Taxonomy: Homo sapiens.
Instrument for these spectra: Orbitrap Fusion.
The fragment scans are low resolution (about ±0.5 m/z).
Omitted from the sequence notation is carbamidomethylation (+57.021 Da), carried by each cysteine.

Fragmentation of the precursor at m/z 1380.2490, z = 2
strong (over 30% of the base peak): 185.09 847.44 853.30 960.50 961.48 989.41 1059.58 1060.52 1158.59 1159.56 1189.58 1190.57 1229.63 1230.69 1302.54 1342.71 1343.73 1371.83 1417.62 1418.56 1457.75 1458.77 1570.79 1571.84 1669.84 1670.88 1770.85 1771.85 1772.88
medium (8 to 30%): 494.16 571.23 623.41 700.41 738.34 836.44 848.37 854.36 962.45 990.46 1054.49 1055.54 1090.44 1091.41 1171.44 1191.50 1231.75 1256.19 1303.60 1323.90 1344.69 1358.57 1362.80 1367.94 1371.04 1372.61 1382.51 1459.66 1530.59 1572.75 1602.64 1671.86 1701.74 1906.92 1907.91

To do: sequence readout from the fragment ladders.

Taking the precursor at m/z 1380.2490 with its charge of 2+, we get a neutral mass of 2758.483 Da.

Take water plus a proton (19.018) as the start and read the y series from the C-terminus:
y? 185.09: +166.07 = an unresolved gap
y? 571.23: +386.14 = an unresolved gap
y? 700.41: +129.18 = E
y? 847.44: +147.03 = F
y? 960.50: +113.06 = L/I
y? 1059.58: +99.08 = V
y? 1158.59: +99.01 = V
y? 1229.63: +71.04 = A
y? 1342.71: +113.08 = L/I
y? 1457.75: +115.04 = D
y? 1570.79: +113.04 = L/I
y? 1669.84: +99.05 = V
y? 1770.85: +101.01 = T
y? 1906.92: +136.07 = an unresolved gap
From the last y ion to the intact peptide (MH+): 852.57 = an unresolved gap

For the b series, read from the N-terminus and start from a proton (1.007):
b? 494.16: +493.15 = an unresolved gap
b? 623.41: +129.25 = E
b? 738.34: +114.93 = D
b? 853.30: +114.96 = D
b? 989.41: +136.11 = an unresolved gap
b? 1090.44: +101.03 = T
b? 1189.58: +99.14 = V
b? 1302.54: +112.96 = L/I
b? 1417.62: +115.08 = D
b? 1530.59: +112.97 = L/I

Reading, N- to C-terminus: [493.15]EDD[136.11]TVLDLAVVLFE[386.14][166.07] (unresolved stretches are given as masses). Each L may be isoleucine.

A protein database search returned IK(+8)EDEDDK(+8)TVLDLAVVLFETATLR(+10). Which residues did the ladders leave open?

493.15: IK(+8)ED, 493.263 by calculation
136.11: K(+8), 136.109 by calculation
386.14: TATL, 386.217 by calculation
166.07: R(+10), 166.109 by calculation
Total: 2758.485 Da calculated, 2758.483 Da from the precursor.

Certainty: 0.99
Peak assignments: 185.09 [y1] | 571.23 [y5] | 700.41 [y6] | 847.44 [y7] | 960.50 [y8] | 1059.58 [y9] | 1158.59 [y10] | 1229.63 [y11] | 1342.71 [y12] | 1457.75 [y13] | 1570.79 [y14] | 1669.84 [y15] | 1770.85 [y16] | 1906.92 [y17] | 1323.90 [y23(2+)] | 494.16 [b4] | 623.41 [b5] | 738.34 [b6] | 853.30 [b7] | 989.41 [b8] | 1090.44 [b9] | 1189.58 [b10] | 1302.54 [b11] | 1417.62 [b12] | 1530.59 [b13] | 1171.44 [b10-H2O] | 1371.04 [p-H2O(2+)] | 848.37 [y7+i] | 854.36 [b7+i] | 961.48 [y8+i] | 990.46 [b8+i] | 1060.52 [y9+i] | 1091.41 [b9+i] | 1190.57 [b10+i] | 1230.69 [y11+i] | 1303.60 [b11+i] | 1343.73 [y12+i] | 1418.56 [b12+i] | 1458.77 [y13+i] | 1571.84 [y14+i] | 1670.88 [y15+i] | 1907.91 [y17+i]